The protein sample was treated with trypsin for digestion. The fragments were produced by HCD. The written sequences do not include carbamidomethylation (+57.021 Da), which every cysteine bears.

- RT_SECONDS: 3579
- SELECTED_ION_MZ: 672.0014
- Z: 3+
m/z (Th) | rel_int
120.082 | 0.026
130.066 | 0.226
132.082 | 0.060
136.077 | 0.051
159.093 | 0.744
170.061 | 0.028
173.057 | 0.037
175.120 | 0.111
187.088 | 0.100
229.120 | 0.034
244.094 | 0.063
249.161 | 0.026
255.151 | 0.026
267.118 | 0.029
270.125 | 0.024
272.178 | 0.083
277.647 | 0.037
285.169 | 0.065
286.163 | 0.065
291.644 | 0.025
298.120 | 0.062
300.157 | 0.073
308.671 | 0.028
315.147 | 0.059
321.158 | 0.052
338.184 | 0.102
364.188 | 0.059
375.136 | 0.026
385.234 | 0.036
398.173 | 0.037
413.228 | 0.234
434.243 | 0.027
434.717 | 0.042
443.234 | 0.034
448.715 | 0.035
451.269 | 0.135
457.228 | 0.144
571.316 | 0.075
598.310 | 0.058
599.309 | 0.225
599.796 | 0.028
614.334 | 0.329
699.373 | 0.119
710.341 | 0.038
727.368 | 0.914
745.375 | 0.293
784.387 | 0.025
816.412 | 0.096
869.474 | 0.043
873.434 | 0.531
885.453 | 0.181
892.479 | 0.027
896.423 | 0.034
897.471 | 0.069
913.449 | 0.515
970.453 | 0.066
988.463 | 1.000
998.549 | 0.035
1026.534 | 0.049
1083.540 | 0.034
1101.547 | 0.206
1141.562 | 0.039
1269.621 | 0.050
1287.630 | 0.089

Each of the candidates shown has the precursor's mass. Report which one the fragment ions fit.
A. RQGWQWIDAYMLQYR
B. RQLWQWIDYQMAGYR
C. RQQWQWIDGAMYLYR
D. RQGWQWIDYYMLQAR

RQQWQWIDGAMYLYR, candidate C.

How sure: 99%
Identified fragments:
- 175.12: y1
- 338.18: y2
- 451.27: y3
- 614.33: y4
- 745.38: y5
- 816.41: y6
- 873.43: y7
- 988.46: y8
- 1101.55: y9
- 1287.63: y10
- 285.17: b2
- 413.23: b3
- 599.31: b4
- 300.16: b4++
- 727.37: b5
- 364.19: b5++
- 913.45: b6
- 457.23: b6++
- 1026.53: b7
- 1141.56: b8
- 599.80: b9++
- 1269.62: b10
- 321.16: y2-NH3
- 434.24: y3-NH3
- 970.45: y8-H2O
- 1083.54: y9-H2O
- 291.64: b4-NH3++
- 710.34: b5-NH3
- 896.42: b6-NH3
- 448.72: b6-NH3++
- 385.23: a3
- 571.32: a4
- 699.37: a5
- 885.45: a6
- 173.06: internal-DG
- 229.12: internal-ID
- 244.09: internal-DGA
- 315.15: internal-QW
- 375.14: internal-DGAM
- 136.08: imm. Y
- 159.09: imm. W